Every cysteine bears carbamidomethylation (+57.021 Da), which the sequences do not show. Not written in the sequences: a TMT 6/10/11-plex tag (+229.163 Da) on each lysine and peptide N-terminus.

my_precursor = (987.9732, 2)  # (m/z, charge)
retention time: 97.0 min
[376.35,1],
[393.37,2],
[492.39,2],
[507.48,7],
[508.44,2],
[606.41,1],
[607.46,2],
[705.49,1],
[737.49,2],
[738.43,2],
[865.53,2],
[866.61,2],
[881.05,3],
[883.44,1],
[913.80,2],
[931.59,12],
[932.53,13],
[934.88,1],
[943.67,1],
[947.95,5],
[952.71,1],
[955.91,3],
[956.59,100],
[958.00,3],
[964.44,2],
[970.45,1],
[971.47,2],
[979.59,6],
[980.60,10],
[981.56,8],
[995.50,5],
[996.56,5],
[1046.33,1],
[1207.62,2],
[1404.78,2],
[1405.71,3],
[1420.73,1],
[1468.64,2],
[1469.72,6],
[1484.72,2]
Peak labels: y1 (376.35) | y2 (507.48) | y2 M+1 (508.44) | b5 (865.53) | b6 (980.60) | y6 (995.50)
Sequence: YVNMQDPEM(+15.99)DMK (prob. 85%)
Modified residues: oxidation on M9 | Precursor error: +0.8 ppm | Share of listed intensity explained: 12% | Order not fixed by the main ion series: Y1-Q5, P7-D10

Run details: The sample was prepared from Homo sapiens. The sample: run type: fraction series; strain: Jurkat; material: cells; health: T-cell acute lymphoblastic leukemia cell line; time: 4 hours; tmt channels: vehicle (DMSO) x3, ALV1 1 µM, ALV2 1 µM; fraction: 19. Protein cleavage by trypsin. Acquired on Orbitrap Fusion Lumos with CID. Fragment m/z values are accurate only to about 0.5.